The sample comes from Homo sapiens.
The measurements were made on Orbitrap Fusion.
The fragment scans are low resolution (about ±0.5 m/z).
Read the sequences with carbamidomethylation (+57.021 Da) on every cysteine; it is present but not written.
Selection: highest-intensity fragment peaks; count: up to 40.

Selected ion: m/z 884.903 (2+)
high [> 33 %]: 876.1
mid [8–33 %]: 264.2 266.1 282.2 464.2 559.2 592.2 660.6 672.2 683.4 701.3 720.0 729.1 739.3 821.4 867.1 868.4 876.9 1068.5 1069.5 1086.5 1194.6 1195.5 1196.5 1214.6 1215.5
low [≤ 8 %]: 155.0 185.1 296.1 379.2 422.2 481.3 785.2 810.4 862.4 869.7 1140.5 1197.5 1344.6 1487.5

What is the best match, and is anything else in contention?
R(+10)EEEEQQEGGFASPR(+10)
Certainty: very high, 99%
Alternative assignments: none

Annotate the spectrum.
y1+: 185.1
y2+: 282.2
y7+: 701.3
y10+: 1086.5
y12+: 1344.6
b2+: 296.1
b8+: 1068.5
b10++: 592.2
b13+: 1487.5
y2-H2O+: 264.2
y4-H2O+: 422.2
b5+ or y7-H2O+: 683.4
parent-H2O++: 876.1

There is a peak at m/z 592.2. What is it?
The identity of the m/z 592.2 peak is b10++: the first 10 residues (REEEEQQEGG), charge 2+.